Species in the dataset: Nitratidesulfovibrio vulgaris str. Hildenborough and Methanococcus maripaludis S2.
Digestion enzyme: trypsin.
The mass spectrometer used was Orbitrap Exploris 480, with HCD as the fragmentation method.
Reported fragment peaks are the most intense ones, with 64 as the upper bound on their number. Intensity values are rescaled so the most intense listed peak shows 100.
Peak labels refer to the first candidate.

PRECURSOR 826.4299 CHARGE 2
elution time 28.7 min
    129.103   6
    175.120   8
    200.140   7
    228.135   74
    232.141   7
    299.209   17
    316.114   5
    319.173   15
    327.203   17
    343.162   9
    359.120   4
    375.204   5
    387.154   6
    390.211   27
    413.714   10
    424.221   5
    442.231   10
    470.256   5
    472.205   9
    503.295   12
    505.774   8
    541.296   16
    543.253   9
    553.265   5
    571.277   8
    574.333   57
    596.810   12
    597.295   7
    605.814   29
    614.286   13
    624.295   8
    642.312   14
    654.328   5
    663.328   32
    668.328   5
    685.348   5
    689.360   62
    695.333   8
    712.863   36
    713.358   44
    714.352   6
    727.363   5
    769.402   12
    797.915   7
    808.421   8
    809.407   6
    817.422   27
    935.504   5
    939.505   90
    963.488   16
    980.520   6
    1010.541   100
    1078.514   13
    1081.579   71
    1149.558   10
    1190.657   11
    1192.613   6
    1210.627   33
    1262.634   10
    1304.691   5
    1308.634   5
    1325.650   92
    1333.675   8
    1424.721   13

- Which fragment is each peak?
  y1: 175.120
a3: 200.140
b3: 228.135
y2: 232.141
a4: 299.209
int. DEA: 316.114
y3: 319.173
b4: 327.203
int. DEAA: 387.154
y4: 390.211
y8(2+): 413.714
b5-H2O: 424.221
b5: 442.231
y9(2+): 470.256
y5: 503.295
y10(2+): 505.774
y11(2+): 541.296
b6-H2O: 553.265
b6: 571.277
y6: 574.333
y12-H2O(2+): 596.810
y12-NH3(2+): 597.295
y12(2+): 605.814
b7-H2O: 624.295
b7: 642.312
y13-H2O(2+): 654.328
y13(2+): 663.328
y7: 689.360
b8-H2O: 695.333
y14(2+): 712.863
y14(2+) 13C: 713.358
y15(2+): 769.402
y16(2+): 797.915
b9-H2O: 808.421
p-H2O(2+): 817.422
a10: 935.504
y9: 939.505
b10: 963.488
y10: 1010.541
b11: 1078.514
y11: 1081.579
b12: 1149.558
y12-H2O: 1192.613
y12: 1210.627
b13: 1262.634
y13-NH3: 1308.634
y13: 1325.650
b14: 1333.675
y14: 1424.721

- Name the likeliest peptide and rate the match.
  GGLVDEAALHDALASGR (99%)

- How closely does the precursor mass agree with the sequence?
  +7.7 ppm, based on a calculated m/z of 826.4236.

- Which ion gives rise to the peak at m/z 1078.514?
  Ion: b11. m/z: 1078.514. Corresponds to the first 11 residues (GGLVDEAALHD), charge 1+.